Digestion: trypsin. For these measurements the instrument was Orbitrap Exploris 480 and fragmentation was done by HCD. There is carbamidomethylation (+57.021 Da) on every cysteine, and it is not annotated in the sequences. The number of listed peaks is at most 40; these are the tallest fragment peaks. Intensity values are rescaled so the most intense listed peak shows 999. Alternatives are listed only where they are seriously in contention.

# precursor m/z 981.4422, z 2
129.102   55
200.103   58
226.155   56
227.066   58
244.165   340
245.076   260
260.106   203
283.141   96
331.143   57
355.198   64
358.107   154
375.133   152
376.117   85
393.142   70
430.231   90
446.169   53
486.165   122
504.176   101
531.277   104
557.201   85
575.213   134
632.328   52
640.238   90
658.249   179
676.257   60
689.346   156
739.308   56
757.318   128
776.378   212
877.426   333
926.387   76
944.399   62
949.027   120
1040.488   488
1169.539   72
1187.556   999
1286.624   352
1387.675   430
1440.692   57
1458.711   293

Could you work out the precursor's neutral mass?
1960.870 Da [(m/z − 1.00728) × 2].

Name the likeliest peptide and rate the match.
{"EDMQATVFYTSGTTGEPK": "99%"}

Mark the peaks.
1187.556 is y11, 1040.488 is y10, 1387.675 is y13, 1286.624 is y12, 244.165 is y2, 877.426 is y9, 1458.711 is y14, 245.076 is b2, 776.378 is y8, 260.106 is MQ internal, 658.249 is b6-18, 689.346 is y7, 358.107 is b3-18, 375.133 is DMQ internal, 575.213 is b5, 757.318 is b7-18, 486.165 is b4-18, 531.277 is y5, 504.176 is b4, 430.231 is y4, 557.201 is b5-18, 376.117 is b3, 1169.539 is y11-18, 355.198 is y3-18, 676.257 is b6, 227.066 is b2-18, 200.103 is QA internal, 1440.692 is y14-18, 331.143 is MQA internal, 226.155 is y2-18, 129.102 is y1-18, 446.169 is DMQA internal, 632.328 is y6

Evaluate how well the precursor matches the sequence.
That is an error of -1.3 ppm, since the calculated m/z is 981.4435.